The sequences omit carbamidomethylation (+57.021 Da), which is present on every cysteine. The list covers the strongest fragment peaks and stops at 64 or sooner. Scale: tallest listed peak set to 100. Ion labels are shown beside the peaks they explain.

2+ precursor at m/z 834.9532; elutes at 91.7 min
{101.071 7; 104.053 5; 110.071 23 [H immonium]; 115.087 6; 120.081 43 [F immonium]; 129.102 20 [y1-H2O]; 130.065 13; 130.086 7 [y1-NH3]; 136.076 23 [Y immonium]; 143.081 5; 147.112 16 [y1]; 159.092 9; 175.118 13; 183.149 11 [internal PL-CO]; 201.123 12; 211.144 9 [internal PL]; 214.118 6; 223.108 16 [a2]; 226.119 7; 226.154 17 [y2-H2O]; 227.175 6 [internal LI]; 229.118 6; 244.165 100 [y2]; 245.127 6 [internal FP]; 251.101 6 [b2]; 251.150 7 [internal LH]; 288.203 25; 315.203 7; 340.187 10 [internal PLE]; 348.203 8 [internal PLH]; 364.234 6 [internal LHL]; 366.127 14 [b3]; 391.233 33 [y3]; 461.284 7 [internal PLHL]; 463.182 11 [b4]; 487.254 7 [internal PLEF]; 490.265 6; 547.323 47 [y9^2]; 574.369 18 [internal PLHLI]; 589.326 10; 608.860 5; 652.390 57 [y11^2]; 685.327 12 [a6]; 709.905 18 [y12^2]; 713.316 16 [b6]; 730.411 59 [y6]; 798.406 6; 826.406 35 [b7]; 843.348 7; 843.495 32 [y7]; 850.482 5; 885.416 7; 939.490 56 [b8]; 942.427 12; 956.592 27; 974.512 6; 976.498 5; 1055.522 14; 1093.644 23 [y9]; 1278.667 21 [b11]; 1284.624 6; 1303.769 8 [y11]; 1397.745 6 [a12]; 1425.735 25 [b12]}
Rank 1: SYDPLHLIPLEFPK (99%)
PTMs: none | Chemical formula: C81H121N17O21 | Mass error: -0.3 ppm | Share of listed intensity explained: 78% | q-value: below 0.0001 | Neutral mass: 1667.892 Da | Residues the ladder does not order: S1-Y2, P9-E11

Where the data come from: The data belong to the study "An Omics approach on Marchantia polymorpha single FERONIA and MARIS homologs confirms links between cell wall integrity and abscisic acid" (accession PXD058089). The sample analysed here came from Marchantia polymorpha. The sample: run type: fraction series; material: thallus with rhizoids; pooled conditions: Tak-1, Tak-2, Mpfer-1, Mpmri-1; extract: strong cation exchange fractionation; fraction: SCX fraction 8. Proteins were digested with trypsin. Instrument: Q Exactive Plus; fragmentation: HCD.